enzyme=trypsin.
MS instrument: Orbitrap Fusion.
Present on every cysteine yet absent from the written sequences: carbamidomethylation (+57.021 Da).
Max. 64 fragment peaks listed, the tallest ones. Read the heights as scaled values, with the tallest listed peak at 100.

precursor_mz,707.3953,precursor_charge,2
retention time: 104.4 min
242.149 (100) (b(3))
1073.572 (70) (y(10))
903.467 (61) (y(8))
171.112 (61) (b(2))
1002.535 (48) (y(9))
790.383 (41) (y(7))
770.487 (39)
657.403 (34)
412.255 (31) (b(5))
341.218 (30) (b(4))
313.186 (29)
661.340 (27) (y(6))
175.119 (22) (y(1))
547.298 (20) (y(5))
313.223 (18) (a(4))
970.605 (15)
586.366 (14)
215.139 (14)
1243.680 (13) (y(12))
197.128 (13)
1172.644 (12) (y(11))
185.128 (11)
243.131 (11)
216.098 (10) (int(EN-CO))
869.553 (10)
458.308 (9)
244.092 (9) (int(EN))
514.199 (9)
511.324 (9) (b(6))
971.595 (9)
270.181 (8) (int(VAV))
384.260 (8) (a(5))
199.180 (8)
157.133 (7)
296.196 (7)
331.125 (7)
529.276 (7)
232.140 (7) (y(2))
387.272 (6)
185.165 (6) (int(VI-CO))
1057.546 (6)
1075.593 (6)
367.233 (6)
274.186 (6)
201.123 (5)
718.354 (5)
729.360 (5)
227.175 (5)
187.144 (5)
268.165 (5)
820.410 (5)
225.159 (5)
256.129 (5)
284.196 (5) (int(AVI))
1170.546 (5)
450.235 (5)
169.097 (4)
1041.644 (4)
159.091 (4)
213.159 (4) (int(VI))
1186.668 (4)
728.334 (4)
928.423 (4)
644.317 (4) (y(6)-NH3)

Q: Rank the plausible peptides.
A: AVAVAVIENPFAGR
Reliability: 99%

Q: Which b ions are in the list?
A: b2, b3, b4, b5 and b6.

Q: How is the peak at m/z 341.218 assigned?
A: At m/z 341.218: b(4), corresponding to the first 4 residues (AVAV), charge 1+.